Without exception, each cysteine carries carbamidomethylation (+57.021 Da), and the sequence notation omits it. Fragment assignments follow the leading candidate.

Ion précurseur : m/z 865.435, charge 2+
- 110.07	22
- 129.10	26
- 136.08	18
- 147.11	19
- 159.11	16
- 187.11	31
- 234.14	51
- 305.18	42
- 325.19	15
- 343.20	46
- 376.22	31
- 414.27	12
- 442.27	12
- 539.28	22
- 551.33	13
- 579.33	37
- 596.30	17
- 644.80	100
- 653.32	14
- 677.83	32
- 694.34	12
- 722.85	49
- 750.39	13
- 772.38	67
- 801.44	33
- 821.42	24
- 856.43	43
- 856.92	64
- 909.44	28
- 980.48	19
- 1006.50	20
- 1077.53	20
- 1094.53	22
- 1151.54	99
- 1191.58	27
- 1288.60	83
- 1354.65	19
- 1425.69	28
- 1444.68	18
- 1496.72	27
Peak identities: y1 +K = 147.11 | y2 +S = 234.14 | y3 +A = 305.18 | y4 +A = 376.22 | y5 +Y = 539.28 | y6 +N = 653.32 | y9 +GQA = 909.44 | y10 +A = 980.48 | y11 +N = 1094.53 | y12 +G = 1151.54 | y13 +H = 1288.60 | y13 2+ = 644.80 | y14 2+ +V = 694.34 | y15 +G = 1444.68 | y15 2+ = 722.85 | y16 2+ +V = 772.38 | b2 +SV = 187.11 | b4 +VG = 343.20 | b5 +V = 442.27 | b6 +H = 579.33 | b8 +GN = 750.39 | b9 +A = 821.42 | b11 +GQ = 1006.50 | b12 +A = 1077.53 | b13 +N = 1191.58 | b13 2+ = 596.30 | b14 +Y = 1354.65 | b14 2+ = 677.83 | b15 +A = 1425.69 | b16 +A = 1496.72 | y1-H2O = 129.10 | b4-H2O = 325.19 | a2 = 159.11 | a5 = 414.27 | a6 = 551.33 | prec-H2O 2+ = 856.43 | prec-NH3 2+ = 856.92 | imm. H = 110.07 | imm. Y = 136.08
Suggested sequence: SVVGVHGNAGQANYAASK (near certain)
PTMs: none
Share of listed intensity explained: 97%
Bond coverage: 15 of 17
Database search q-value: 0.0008
Residues the ladder does not order: S1-V2, G10-Q11

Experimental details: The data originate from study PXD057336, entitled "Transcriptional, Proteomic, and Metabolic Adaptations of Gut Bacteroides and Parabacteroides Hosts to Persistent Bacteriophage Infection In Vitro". Enzyme: trypsin. MS instrument: Orbitrap Exploris 480 | fragmentation: HCD.